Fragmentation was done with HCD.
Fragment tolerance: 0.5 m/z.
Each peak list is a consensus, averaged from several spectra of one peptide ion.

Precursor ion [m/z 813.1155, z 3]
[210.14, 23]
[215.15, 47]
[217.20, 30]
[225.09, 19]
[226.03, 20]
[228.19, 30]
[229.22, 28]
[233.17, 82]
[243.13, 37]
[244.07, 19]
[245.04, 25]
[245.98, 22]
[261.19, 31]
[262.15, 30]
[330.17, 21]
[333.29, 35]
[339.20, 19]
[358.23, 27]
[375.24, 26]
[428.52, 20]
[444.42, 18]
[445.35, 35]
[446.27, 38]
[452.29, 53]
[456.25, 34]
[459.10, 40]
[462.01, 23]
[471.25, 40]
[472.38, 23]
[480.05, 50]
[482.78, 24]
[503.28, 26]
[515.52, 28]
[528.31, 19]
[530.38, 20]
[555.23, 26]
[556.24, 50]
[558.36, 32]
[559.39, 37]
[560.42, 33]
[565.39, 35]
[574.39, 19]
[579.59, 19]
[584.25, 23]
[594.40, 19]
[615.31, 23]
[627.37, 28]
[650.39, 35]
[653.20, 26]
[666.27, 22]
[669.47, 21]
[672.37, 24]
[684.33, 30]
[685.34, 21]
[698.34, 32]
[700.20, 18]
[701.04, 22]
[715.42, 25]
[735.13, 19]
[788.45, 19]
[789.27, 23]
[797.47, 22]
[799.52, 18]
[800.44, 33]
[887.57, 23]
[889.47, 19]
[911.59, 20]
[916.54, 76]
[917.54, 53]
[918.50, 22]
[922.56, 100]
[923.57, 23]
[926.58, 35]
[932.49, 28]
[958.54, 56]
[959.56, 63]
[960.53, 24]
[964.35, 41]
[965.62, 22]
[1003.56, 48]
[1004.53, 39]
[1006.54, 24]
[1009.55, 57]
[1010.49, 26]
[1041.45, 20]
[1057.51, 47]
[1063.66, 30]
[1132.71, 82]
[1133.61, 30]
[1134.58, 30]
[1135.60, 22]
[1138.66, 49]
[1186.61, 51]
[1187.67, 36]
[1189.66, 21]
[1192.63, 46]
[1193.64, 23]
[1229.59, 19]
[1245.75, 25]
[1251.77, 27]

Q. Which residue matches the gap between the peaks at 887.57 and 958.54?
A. Spacing 70.97 -> alanine (A), residue mass 71.04.

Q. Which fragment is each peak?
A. 233.17 -> a2, 261.19 -> b2, 262.15 -> y2, 333.29 -> y3, 358.23 -> b3-NH3, 375.24 -> b3, 444.42 -> b8²⁺, 446.27 -> y4, 480.05 -> b9²⁺, 503.28 -> b4, 559.39 -> y5, 672.37 -> y6, 887.57 -> b8, 916.54 -> y8, 917.54 -> y8 13C, 958.54 -> b9, 1003.56 -> y9, 1004.53 -> y9 13C, 1057.51 -> b10, 1132.71 -> y10, 1133.61 -> y10 13C, 1186.61 -> b11, 1187.67 -> b11 13C, 1251.77 -> y11

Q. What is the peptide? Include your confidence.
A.
* FINKPETGAVEL[+6.0201]ESPFILLADK (99%)

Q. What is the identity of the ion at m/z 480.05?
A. The peak at m/z 480.05 is the ion b9²⁺, which here means the first 9 residues (FINKPETGA), charge 2+.